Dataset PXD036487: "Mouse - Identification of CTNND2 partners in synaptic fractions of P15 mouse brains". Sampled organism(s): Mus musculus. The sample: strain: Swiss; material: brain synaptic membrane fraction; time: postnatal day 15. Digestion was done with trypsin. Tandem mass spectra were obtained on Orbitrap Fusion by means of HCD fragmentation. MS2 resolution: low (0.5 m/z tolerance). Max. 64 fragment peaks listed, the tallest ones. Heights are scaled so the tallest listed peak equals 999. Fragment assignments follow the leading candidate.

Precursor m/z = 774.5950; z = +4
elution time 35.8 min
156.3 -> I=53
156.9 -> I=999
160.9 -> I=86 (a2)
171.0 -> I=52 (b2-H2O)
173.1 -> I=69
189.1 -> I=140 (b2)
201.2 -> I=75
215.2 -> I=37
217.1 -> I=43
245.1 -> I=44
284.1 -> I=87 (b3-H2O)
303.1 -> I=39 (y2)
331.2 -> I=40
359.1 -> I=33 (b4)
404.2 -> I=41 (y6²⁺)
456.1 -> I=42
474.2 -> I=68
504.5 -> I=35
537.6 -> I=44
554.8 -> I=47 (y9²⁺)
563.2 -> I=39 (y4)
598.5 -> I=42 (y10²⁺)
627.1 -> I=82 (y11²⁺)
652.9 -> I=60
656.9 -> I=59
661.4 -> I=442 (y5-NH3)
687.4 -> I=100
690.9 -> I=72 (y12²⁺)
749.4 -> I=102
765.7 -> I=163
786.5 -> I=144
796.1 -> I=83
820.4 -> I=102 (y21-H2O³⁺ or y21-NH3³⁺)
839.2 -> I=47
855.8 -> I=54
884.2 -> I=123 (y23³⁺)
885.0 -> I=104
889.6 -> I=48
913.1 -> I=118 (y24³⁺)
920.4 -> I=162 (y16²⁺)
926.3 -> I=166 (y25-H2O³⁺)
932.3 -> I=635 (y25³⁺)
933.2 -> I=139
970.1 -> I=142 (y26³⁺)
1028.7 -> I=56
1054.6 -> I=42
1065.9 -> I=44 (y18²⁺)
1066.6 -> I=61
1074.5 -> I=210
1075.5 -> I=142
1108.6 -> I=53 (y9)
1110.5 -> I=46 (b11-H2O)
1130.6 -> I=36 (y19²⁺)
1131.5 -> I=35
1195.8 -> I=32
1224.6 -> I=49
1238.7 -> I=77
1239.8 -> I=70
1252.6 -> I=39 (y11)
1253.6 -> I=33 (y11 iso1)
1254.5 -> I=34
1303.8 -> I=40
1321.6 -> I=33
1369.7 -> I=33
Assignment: TSIGSSSSEEYKQEDSQGSGEDEDFIRK (secure, 99%)
Chemical formula: C126H195N35O56; Mass error: +0.7 ppm; Backbone bonds with an ion: 14 of 27; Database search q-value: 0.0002; Protein match: Protein piccolo (Pclo, Q9QYX7); Taxon: Mus musculus; Residues whose order the peaks leave open: T1-S2, S6-E9, Y11-K12, Q13-S16, G20-D22, E23-D24, F25-I26, R27-K28